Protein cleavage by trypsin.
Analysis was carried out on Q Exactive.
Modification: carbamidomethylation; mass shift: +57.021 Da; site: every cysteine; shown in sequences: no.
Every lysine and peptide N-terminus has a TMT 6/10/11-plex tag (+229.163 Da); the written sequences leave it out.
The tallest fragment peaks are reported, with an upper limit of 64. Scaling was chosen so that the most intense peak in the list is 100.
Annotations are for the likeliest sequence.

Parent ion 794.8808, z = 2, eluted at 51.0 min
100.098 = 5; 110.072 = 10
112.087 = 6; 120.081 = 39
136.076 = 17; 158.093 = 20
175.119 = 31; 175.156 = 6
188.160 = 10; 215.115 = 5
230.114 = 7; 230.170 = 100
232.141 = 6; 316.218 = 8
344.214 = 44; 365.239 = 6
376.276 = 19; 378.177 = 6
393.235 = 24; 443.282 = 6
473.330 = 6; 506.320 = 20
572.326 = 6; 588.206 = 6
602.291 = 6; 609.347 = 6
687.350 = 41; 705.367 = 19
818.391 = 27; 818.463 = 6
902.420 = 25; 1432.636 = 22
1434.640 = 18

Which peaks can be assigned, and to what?
175.12 -> y1; 232.14 -> y2; 902.42 -> y7; 344.21 -> b1; 443.28 -> b2; 572.33 -> b3; 687.35 -> b4; 818.39 -> b5; 158.09 -> y1-NH3; 215.12 -> y2-NH3; 378.18 -> y3-NH3; 316.22 -> a1; 230.11 -> internal-TQ; 112.09 -> imm(R-NH3); 120.08 -> imm(F); 136.08 -> imm(Y); 230.17 -> tag ion

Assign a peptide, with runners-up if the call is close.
{"NVEDMFTQYGR": "almost certain"}

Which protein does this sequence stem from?
ELAV-like protein (elavl1b, A0A2R8QTX4), residues 157 to 167.

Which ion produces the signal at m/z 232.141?
The peak at m/z 232.141 comes from y2, that is, the last 2 residues (GR), charge 1+.

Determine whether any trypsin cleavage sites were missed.
It has none.

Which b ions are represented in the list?
b1, b2, b3, b4 and b5.